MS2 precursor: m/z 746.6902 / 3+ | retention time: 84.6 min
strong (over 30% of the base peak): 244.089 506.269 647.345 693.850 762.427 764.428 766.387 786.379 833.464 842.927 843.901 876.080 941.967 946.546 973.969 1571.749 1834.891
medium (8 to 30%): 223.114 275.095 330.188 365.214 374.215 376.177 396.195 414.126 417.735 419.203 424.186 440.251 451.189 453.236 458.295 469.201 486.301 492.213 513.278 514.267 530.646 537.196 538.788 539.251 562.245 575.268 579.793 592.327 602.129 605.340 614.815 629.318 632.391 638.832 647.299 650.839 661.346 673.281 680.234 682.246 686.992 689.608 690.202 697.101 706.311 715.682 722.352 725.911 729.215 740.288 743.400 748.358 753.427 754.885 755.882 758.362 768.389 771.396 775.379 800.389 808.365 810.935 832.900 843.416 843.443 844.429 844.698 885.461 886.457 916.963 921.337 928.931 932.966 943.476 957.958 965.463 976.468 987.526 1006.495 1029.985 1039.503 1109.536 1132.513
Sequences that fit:
* YQDFLGEEYM(ox)IAMQSLRK (0.90)
Mods: oxidation on M10 | Formula: C99H152N24O31S2 | Theoretical neutral mass: 2237.0497 Da | Share of listed intensity explained: 25% | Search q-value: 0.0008 | Precursor neutral mass: 2237.049 Da
Assignments: 424.19 -> internal YM(ox)I, 486.30 -> y4-NH3, 537.20 -> b4-NH3, 706.31 -> b6-H2O, 762.43 -> y6, 786.38 -> y13^2+, 833.46 -> y7, 842.93 -> y14^2+, 941.97 -> y16-CH4SO^2+, 946.55 -> y8, 965.46 -> y16-NH3^2+, 973.97 -> y16^2+, 1571.75 -> y13

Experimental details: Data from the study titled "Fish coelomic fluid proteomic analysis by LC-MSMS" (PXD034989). Proteins were subjected to digestion with trypsin. Source instrument: timsTOF Pro.